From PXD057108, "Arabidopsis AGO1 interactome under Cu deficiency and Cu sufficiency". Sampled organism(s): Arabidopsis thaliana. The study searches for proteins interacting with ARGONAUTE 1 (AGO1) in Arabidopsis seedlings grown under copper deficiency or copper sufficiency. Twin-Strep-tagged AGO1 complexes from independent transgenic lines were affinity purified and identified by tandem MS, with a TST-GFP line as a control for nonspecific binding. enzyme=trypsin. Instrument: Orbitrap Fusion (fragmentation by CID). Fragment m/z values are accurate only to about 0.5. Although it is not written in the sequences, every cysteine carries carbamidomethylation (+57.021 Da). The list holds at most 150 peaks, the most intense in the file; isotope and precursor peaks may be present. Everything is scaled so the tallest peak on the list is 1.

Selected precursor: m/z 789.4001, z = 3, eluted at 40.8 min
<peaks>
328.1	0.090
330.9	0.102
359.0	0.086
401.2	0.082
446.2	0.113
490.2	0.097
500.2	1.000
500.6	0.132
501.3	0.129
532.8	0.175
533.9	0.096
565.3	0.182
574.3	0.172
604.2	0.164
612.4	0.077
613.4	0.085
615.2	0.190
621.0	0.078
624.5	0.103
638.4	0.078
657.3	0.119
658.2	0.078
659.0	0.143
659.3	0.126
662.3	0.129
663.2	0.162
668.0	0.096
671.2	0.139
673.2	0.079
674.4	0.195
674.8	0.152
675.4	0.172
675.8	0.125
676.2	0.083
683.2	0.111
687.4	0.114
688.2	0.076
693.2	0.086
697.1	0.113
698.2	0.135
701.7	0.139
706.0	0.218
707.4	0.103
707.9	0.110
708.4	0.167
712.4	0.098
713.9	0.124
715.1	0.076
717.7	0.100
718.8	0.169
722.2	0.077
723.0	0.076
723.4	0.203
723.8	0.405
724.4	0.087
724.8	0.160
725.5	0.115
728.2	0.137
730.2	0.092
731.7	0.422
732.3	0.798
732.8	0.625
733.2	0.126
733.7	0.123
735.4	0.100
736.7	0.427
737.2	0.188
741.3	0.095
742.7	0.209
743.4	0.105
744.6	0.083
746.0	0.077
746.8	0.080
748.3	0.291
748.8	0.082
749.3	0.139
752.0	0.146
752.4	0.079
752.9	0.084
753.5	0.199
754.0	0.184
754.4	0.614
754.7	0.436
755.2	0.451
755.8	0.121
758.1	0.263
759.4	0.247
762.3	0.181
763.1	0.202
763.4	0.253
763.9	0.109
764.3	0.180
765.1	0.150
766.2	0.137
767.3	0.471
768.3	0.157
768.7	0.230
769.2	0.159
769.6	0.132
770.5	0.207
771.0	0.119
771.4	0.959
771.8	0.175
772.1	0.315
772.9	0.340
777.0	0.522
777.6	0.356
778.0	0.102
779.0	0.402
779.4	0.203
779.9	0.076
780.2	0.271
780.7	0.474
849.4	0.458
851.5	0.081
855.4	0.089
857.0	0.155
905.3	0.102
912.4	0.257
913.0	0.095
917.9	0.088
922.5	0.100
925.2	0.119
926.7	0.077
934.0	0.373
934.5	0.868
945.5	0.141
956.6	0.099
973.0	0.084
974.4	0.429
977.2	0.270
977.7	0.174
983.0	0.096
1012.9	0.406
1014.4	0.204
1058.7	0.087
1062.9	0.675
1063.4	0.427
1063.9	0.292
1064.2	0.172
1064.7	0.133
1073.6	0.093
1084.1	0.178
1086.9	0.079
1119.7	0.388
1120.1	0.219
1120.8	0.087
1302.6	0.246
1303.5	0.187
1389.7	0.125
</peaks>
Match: KITAELQAASSSDSKSFDPVER (0.99)
Calculated mass: 2365.1761 Da | Matched intensity: 18% | Bond coverage: 13 of 21 | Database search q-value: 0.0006 | Neutral mass: 2365.178 Da | Order taken from the database: E5-A8, S10-D13, P19-E21
Peaks accounted for: y4 at 500.2; y5 at 615.2; b6-H2O at 638.4; b21^3+ at 731.7; y21^3+ at 746.8; b15^2+ at 759.4; y6 at 762.3; y7 at 849.4; b8 at 855.4; b9 at 926.7; b18^2+ at 934.0; y18^2+ at 977.2; y19^2+ at 1012.9; y20^2+ at 1062.9; y21^2+ at 1119.7; b13 at 1302.6; b13 isotope at 1303.5; b14 at 1389.7